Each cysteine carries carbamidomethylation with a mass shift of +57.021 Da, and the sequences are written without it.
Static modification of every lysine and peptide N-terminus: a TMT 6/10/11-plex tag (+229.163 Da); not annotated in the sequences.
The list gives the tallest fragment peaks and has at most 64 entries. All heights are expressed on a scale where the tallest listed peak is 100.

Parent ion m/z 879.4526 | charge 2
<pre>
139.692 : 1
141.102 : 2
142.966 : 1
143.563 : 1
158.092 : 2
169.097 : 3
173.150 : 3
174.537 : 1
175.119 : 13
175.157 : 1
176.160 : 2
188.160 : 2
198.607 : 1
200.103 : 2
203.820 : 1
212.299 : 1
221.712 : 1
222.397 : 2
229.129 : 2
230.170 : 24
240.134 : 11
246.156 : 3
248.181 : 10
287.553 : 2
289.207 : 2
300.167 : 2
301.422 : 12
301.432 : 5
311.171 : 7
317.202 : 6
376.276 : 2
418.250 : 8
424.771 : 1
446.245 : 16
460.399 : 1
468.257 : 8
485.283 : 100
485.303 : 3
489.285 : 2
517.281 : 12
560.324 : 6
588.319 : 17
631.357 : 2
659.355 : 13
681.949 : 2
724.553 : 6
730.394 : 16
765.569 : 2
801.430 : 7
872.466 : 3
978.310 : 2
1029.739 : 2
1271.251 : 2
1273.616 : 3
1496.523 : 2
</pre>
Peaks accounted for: 175.119: y1+ +R, 246.156: y2+ +A, 485.283: y5+ +PAA, 317.202: b1+ +S, 446.245: b2+ +E, 517.281: b3+ +A, 588.319: b4+ +A, 659.355: b5+ +A, 730.394: b6+ +A, 801.430: b7+ +A, 872.466: b8+ +A, 1273.616: b13+, 158.092: y1-NH3+, 229.129: y2-NH3+, 300.167: y3-NH3+, 468.257: y5-NH3+, 289.207: a1+, 418.250: a2+, 489.285: a3+, 560.324: a4+, 631.357: a5+, 141.102: int PA-CO, 169.097: int PA, 200.103: int AAG, 240.134: int PAA, 311.171: int PAAA, 230.170: tag ion
Ranked matches:
#1 SEAAAAAAGAASDPAAAR (99%)
Modified residues: only the fixed ones; Calculated mass: 1756.8907 Da; Share of listed intensity explained: 80%; Bonds covered: 11 of 17; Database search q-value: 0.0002; Organism: Mus musculus; Precursor neutral mass: 1756.891 Da; Order not fixed by the main ion series: G9-D13, P14-A16

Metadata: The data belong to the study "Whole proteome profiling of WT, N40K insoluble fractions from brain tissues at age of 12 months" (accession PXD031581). Organism of origin: Mus musculus. Sample conditions: run type: fraction series; material: hippocampus; time: 12 months of age; extract: RIPA-insoluble fraction (8 M urea, 2% SDS); tmt mix: wild type and N40K transgenic; fraction: 25. Proteins were subjected to digestion with trypsin. Spectra were acquired by HCD fragmentation; the instrument was Q Exactive HF.